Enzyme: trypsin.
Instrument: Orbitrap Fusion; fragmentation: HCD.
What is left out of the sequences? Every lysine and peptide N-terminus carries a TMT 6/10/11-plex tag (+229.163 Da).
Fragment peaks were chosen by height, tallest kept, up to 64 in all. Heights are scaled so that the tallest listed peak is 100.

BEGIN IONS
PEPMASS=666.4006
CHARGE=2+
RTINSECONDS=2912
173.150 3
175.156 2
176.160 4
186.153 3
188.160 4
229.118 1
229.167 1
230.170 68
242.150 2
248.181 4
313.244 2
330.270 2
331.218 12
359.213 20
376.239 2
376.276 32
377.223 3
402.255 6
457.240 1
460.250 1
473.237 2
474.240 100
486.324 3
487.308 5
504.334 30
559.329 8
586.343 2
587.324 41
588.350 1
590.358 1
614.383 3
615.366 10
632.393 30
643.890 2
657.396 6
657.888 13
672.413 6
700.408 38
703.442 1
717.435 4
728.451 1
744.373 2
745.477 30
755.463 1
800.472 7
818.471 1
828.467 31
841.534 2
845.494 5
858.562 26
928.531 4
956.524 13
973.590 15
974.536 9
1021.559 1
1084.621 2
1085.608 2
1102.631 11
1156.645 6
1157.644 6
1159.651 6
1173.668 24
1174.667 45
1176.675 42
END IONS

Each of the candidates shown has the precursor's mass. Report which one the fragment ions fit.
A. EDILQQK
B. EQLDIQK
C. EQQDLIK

Candidate A.

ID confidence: 0.99
Labelled peaks: internal DI = 229.118, tag ion = 230.170, internal LQ = 242.150, a1 = 331.218, b1 = 359.213, y1 = 376.276, b2 = 474.240, y2-H2O = 486.324, y2-NH3 = 487.308, y2 = 504.334, a3 = 559.329, b3 = 587.324, y3-H2O = 614.383, y3-NH3 = 615.366, y3 = 632.393, precursor-H2O++ = 657.396, precursor-NH3++ = 657.888, a4 = 672.413, b4 = 700.408, y4-NH3 = 728.451, y4 = 745.477, a5 = 800.472, b5 = 828.467, y5-NH3 = 841.534, y5 = 858.562, a6 = 928.531, b6 = 956.524, y6 = 973.590